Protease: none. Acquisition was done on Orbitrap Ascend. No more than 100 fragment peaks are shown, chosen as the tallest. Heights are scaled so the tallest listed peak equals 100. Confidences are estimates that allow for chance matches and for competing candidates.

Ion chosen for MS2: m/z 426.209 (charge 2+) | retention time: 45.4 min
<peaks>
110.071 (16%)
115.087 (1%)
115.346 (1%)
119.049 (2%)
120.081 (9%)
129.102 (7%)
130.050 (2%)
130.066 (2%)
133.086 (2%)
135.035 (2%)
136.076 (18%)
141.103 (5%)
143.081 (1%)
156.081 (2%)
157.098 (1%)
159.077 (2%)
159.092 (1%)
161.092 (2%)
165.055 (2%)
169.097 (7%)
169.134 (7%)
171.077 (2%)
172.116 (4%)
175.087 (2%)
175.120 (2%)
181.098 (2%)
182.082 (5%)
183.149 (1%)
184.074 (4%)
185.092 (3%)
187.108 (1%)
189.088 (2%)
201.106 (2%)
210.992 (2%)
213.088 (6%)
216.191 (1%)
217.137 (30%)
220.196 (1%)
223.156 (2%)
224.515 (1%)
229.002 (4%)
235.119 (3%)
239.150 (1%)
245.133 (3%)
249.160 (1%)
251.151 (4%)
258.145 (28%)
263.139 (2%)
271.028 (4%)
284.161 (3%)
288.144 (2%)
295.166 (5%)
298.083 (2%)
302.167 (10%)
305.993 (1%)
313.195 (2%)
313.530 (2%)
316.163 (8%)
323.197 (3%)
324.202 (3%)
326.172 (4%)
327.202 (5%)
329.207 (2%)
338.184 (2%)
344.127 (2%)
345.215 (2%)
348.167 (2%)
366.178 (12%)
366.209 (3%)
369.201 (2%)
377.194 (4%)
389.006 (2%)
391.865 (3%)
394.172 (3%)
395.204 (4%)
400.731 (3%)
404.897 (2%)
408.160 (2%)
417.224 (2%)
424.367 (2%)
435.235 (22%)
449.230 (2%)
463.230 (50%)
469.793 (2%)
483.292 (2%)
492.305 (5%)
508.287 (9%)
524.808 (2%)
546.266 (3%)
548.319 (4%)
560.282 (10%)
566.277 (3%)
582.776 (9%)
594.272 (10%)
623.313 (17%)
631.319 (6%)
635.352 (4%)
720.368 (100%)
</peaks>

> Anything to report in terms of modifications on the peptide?
No, there is none to report.

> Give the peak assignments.
161.09: y(2)
258.15: y(3)
395.20: y(4)
508.29: y(5)
623.31: y(6)
720.37: y(7)
344.13: b(3)
594.27: b(5)
143.08: y(2)-H2O
377.19: y(4)-H2O
201.11: a(2)
566.28: a(5)
326.17: int. PDL
366.18: int. DLH
463.23: int. PDLH
560.28: int. PDLHP
631.32: int. PDLHPA
110.07: imm(H)

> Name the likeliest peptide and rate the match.
MPDLHPAA
Estimated probability: 99%

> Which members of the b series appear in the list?
b3 and b5.